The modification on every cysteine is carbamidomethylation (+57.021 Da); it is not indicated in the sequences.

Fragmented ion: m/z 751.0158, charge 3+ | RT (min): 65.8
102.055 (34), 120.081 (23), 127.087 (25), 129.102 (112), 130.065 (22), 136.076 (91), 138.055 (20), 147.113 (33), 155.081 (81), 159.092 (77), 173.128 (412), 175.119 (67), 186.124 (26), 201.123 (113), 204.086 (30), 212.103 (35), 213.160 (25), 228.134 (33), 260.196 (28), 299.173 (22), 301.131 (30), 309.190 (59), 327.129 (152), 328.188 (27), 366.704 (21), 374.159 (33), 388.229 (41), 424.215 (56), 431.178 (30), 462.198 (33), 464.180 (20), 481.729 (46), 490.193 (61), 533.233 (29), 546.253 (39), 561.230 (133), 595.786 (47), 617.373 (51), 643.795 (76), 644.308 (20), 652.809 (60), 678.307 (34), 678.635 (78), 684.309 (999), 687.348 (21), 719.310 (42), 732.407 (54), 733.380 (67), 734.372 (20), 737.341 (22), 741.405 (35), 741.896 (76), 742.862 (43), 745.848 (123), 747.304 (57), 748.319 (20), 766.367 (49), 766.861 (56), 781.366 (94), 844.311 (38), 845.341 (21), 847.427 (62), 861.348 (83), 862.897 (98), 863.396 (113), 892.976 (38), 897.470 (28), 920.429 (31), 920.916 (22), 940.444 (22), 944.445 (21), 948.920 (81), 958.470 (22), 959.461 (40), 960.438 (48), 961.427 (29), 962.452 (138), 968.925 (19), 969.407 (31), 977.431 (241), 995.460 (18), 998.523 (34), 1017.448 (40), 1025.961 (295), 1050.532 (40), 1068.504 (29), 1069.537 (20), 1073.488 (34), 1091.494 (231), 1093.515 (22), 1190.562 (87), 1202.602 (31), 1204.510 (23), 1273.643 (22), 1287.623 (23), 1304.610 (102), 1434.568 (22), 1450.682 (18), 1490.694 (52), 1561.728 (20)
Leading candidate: SLPGGDYAWNVEDDDTKNVR (0.99)
Mods: none
Chemical formula: C96H143N27O36
Share of listed intensity explained: 71%
Bond coverage: 15 of 19
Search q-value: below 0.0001
Observed mass: 2250.026 Da
Order taken from the database: S1-L2, G5-D6, T16-K17, N18-V19
Ions assigned:
  684.309 y18^3
  173.128 a2
  1025.961 y18^2
  977.431 y17^2
  1091.494 y9
  327.129 internal PGGD
  962.452 y8
  561.230 internal PGGDYA
  745.848 y12^2
  201.123 b2
  863.396 y14^2 M+1
  1304.610 y11
  862.897 y14^2
  781.366 y13^2
  136.076 Imm-Y
  1190.562 y10
  155.081 internal PG
  948.920 y16^2
  159.092 Imm-W
  643.795 y11-18^2
  175.119 y1
  847.427 y7
  490.193 internal PGGDY
  652.809 y11^2
  309.190 y5^2
  424.215 y7^2
  732.407 y6
  1490.694 y12
  617.373 y5
  595.786 y10^2
  481.729 y8^2
  388.229 y3
  1017.448 y18-17^2
  546.253 y9^2
  212.103 internal PGG
  1073.488 y9-18
  102.055 Imm-E
  301.131 internal WN
  127.087 internal PG-28
  737.341 y12-17^2
  366.704 y6^2
  944.445 y8-18
  1561.728 y13
  968.925 y17-17^2

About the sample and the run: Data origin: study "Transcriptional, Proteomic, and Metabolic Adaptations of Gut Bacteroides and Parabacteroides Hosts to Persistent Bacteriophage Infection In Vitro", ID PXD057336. For digestion, trypsin was used. Fragmentation: HCD; instrument: Orbitrap Exploris 480.